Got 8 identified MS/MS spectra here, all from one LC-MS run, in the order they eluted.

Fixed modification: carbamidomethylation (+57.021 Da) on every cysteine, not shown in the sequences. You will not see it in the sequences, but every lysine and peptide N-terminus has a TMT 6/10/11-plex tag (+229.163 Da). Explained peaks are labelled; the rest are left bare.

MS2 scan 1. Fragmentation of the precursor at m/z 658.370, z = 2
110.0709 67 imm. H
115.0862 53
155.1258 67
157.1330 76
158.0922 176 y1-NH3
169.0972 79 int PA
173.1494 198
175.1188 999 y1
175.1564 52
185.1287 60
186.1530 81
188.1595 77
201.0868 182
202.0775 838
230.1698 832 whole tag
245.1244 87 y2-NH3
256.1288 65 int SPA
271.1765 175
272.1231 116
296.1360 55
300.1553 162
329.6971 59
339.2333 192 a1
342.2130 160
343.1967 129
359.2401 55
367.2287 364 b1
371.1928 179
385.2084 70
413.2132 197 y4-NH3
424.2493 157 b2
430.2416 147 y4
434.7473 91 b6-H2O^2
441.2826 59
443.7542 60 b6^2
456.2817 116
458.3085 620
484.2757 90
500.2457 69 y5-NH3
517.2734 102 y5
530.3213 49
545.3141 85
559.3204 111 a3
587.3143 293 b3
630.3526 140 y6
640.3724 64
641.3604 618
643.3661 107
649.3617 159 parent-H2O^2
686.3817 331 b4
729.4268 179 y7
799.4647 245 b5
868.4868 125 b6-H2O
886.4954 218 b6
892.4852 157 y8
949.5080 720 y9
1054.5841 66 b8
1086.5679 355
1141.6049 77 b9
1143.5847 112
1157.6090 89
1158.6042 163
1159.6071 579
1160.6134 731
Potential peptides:
  HGYVLSPASR | 0.99

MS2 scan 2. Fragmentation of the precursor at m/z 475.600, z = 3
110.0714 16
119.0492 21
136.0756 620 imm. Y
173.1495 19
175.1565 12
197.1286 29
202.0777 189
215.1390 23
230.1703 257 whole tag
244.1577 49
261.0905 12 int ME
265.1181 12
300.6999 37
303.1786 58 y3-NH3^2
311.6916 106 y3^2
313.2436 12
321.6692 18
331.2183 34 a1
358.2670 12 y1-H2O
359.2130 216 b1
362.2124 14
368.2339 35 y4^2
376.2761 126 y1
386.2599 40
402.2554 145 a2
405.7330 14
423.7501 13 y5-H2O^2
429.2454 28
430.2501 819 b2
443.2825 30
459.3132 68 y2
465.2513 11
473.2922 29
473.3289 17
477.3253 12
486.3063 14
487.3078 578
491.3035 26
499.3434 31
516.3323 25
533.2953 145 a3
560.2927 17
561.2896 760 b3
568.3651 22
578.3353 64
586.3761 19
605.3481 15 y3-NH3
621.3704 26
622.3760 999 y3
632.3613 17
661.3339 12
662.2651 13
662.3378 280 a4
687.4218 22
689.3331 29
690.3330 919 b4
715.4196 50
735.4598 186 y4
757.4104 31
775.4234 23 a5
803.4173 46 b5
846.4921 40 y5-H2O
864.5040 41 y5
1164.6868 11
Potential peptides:
  EAMELYT(-h2o)K | 0.85

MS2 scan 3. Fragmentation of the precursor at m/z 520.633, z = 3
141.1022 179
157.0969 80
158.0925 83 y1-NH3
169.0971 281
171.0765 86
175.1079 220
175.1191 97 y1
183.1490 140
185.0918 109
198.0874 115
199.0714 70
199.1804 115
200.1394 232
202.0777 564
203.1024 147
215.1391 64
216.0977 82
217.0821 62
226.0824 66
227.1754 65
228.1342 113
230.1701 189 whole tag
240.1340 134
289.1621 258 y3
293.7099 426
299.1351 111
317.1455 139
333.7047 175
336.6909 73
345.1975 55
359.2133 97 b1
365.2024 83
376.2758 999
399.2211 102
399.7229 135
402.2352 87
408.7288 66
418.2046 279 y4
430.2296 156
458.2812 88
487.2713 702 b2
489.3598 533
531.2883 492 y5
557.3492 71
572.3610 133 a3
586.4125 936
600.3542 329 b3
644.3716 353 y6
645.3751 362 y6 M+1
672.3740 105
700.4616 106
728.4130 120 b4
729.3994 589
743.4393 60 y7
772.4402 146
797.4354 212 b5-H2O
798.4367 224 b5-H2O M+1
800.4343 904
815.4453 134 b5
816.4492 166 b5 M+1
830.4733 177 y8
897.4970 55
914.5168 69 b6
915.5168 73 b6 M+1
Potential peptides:
  EQIQSVIIEGGR isolated at M+2 | 0.99

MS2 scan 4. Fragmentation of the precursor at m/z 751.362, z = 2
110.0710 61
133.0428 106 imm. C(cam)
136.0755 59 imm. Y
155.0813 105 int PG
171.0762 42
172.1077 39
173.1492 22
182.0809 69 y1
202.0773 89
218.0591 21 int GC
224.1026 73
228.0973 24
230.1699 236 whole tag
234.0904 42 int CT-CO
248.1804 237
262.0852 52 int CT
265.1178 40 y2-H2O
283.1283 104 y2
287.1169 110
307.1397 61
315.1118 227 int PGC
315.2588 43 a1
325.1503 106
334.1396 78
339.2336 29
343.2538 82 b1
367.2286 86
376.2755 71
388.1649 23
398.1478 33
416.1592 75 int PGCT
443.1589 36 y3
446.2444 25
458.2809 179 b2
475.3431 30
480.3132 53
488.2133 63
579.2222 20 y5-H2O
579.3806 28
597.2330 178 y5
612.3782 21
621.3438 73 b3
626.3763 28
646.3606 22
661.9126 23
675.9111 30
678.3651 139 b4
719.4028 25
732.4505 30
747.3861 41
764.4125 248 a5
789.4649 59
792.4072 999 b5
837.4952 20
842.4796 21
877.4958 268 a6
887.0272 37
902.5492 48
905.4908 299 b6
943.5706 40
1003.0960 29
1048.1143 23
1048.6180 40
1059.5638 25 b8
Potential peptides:
  IDYGNIPGCTY | 0.99

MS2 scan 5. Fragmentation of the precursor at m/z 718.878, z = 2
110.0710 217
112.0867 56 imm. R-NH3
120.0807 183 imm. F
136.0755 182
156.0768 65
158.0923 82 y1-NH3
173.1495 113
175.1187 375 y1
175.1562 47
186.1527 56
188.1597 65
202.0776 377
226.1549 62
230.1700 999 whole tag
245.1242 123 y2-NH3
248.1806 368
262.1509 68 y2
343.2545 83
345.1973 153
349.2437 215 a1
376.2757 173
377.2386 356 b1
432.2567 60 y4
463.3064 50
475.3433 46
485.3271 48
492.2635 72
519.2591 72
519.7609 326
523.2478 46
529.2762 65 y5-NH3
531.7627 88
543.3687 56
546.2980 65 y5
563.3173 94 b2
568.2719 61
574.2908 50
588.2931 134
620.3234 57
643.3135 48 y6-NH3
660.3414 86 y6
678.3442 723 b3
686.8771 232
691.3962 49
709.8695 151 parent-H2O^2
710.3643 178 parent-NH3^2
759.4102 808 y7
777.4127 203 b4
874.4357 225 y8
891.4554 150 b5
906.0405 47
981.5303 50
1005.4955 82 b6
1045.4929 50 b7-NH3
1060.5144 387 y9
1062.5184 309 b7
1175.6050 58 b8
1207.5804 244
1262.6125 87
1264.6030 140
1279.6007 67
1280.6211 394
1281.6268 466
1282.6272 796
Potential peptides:
  FWDVNNGISR | 0.99

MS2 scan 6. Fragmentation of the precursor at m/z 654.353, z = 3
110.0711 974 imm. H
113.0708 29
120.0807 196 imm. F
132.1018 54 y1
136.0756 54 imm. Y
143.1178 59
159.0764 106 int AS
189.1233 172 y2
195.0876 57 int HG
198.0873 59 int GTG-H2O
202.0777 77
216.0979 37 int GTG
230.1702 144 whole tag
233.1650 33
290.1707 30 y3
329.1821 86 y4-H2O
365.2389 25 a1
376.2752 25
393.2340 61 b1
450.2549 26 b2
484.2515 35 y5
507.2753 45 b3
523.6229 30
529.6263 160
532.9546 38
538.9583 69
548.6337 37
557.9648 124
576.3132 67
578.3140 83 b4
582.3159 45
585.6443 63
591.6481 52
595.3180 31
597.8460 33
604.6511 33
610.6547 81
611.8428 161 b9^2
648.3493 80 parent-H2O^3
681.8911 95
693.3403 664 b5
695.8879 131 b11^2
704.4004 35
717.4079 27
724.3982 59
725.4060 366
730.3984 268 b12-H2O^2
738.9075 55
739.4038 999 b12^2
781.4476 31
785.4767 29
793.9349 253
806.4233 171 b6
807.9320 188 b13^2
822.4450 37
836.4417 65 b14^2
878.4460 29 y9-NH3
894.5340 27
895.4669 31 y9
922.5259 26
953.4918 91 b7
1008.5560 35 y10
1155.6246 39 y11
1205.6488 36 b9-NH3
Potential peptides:
  YGGADIFLRPASHGTGL | 0.99

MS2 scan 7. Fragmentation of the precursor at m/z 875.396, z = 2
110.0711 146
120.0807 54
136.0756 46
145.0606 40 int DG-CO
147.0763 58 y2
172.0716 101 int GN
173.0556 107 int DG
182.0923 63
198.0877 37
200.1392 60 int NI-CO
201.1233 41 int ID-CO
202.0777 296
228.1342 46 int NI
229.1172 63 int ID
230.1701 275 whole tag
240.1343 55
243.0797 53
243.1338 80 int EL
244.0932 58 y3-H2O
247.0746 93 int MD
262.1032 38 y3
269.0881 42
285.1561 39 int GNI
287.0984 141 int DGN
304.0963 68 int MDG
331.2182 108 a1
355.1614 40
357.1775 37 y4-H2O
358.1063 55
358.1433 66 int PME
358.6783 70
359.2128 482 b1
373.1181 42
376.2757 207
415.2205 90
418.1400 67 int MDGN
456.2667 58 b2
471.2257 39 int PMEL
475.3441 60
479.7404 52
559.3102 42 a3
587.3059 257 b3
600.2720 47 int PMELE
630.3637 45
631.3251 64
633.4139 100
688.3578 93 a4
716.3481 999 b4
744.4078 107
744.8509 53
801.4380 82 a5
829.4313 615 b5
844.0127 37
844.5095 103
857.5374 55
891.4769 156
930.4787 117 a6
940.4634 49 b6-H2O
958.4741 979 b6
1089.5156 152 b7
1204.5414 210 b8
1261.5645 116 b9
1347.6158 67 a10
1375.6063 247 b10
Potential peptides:
  EPMELEMDGNIDGA | 0.99

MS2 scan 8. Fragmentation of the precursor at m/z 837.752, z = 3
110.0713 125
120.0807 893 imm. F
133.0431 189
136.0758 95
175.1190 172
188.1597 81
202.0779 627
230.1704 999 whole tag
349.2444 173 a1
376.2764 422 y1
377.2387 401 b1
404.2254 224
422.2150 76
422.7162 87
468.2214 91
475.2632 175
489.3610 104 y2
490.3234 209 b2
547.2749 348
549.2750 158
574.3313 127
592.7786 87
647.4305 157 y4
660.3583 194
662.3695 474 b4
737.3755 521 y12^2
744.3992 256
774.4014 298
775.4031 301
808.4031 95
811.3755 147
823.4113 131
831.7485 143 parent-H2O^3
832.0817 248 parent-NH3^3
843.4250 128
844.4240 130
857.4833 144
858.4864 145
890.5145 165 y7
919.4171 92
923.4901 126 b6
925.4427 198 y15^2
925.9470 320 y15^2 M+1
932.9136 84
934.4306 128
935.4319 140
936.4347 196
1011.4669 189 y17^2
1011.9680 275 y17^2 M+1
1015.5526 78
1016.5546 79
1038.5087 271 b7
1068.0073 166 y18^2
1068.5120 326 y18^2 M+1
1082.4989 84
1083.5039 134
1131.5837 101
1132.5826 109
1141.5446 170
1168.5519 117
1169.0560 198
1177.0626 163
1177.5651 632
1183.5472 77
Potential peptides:
  FLGDNFDTSLMEGGEGTLK + a sodium ion in place of a proton (+21.982 Da) (site open) | 0.90

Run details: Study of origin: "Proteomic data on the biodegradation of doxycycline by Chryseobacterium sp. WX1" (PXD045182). The sample is from Chryseobacterium sp. P567. The sample: strain: WX1; material: cells; time: 24 h; medium: doxycycline degradation medium. The digesting enzyme was trypsin. Which instrument and fragmentation? Orbitrap Exploris 480 and HCD.